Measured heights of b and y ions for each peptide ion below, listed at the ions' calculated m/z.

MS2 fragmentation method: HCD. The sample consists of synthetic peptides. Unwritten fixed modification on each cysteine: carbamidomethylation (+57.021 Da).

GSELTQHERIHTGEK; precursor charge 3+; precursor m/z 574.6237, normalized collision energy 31
1) 145.061 <137> b2
2) 147.113 <110> y1
3) 274.103 <123> b3
4) 333.177 <68> y3
5) 387.187 <27> b4
6) 420.738 <41> y7^2
7) 434.225 <123> y4
8) 485.259 <68> y8^2
9) 553.789 <205> y9^2
10) 571.283 <41> y5
11) 617.818 <219> y10^2
12) 668.342 <999> y11^2
13) 684.367 <14> y6
14) 724.884 <862> y12^2
15) 788.379 <123> b14^2
16) 789.405 <465> y13^2
17) 840.469 <14> y7
18) 969.511 <14> y8

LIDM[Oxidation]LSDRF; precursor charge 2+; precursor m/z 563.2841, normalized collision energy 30
1) 166.086 <80> y1
2) 227.175 <250> b2
3) 322.187 <90> y2
4) 342.202 <100> b3
5) 392.687 <30> y6^2
6) 437.214 <50> y3
7) 450.200 <80> y7^2
8) 480.745 <20> b8^2
9) 489.238 <60> b4
10) 506.742 <60> y8^2
11) 524.246 <330> y4
12) 602.322 <10> b5
13) 637.330 <240> y5
14) 784.366 <160> y6
15) 899.393 <999> y7
16) 1012.477 <100> y8

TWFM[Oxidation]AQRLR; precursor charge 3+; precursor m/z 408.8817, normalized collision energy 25
1) 175.119 <20> y1
2) 288.134 <100> b2
3) 322.204 <20> y5^2
4) 395.721 <60> y6^2
5) 469.255 <999> y7^2
6) 562.295 <200> y8^2

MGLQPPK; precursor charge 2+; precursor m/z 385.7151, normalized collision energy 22
1) 147.113 <30> y1
2) 189.069 <140> b2
3) 244.166 <60> y2
4) 291.684 <30> y5^2
5) 302.153 <80> b3
6) 341.218 <440> y3
7) 430.212 <70> b4
8) 469.277 <60> y4
9) 582.361 <140> y5
10) 639.382 <999> y6

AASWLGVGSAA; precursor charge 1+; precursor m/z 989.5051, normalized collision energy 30
1) 230.114 <578> b3
2) 305.146 <457> y4
3) 404.214 <265> y5
4) 416.193 <722> b4
5) 461.235 <686> y6
6) 529.277 <638> b5
7) 574.320 <626> y7
8) 586.298 <999> b6
9) 685.367 <518> b7
10) 742.388 <265> b8

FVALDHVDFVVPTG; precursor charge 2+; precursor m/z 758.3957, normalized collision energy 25
1) 177.087 <30> y2
2) 274.140 <999> y3
3) 373.208 <80> y4
4) 572.295 <20> b10^2
5) 782.420 <30> b7
6) 897.446 <20> b8
7) 1044.515 <50> b9
8) 1143.583 <170> b10
9) 1242.652 <599> b11

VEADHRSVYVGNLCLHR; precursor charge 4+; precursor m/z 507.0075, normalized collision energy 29
1) 156.593 <22> y2^2
2) 175.119 <195> y1
3) 213.135 <22> y3^2
4) 229.118 <543> b2
5) 293.150 <152> y4^2
6) 300.155 <43> b3
7) 312.178 <326> y2
8) 349.692 <152> y5^2
9) 398.191 <109> b7^2
10) 406.713 <87> y6^2
11) 425.262 <500> y3
12) 435.224 <152> y7^2
13) 447.725 <65> b8^2
14) 484.758 <109> y8^2
15) 529.257 <261> b9^2
16) 537.616 <543> y13^3
17) 566.290 <109> y9^2
18) 575.958 <130> y14^3
19) 578.791 <130> b10^2
20) 585.293 <825> y4
21) 599.637 <999> y15^3
22) 607.302 <348> b11^2
23) 642.651 <912> y16^3
24) 659.340 <43> y11^2
25) 664.323 <890> b12^2
26) 698.377 <195> y5
27) 720.865 <195> b13^2
28) 795.374 <65> b7
29) 800.880 <43> b14^2
30) 805.920 <43> y13^2
31) 812.420 <152> y6
32) 863.434 <22> y14^2
33) 869.441 <391> y7
34) 894.443 <22> b8
35) 968.509 <87> y8
36) 1057.506 <43> b9
37) 1131.573 <22> y9

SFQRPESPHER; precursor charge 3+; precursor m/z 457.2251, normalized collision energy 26
1) 175.119 <25> y1
2) 221.114 <25> y3^2
3) 235.108 <89> b2
4) 260.137 <13> b4^2
5) 269.640 <126> y4^2
6) 304.162 <13> y2
7) 313.156 <63> y5^2
8) 373.185 <13> b6^2
9) 416.701 <25> b7^2
10) 426.204 <13> y7^2
11) 441.220 <51> y3
12) 504.254 <126> y8^2
13) 519.267 <13> b4
14) 538.273 <114> y4
15) 568.284 <999> y9^2
16) 625.305 <38> y5
17) 641.818 <139> y10^2
18) 745.363 <38> b6
19) 832.395 <51> b7
20) 851.401 <25> y7

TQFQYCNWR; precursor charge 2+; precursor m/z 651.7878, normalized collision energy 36
1) 175.119 <170> y1
2) 230.114 <729> b2
3) 361.198 <100> y2
4) 377.182 <80> b3
5) 475.241 <120> y3
6) 635.272 <290> y4
7) 798.335 <679> y5
8) 926.394 <480> y6
9) 1073.462 <999> y7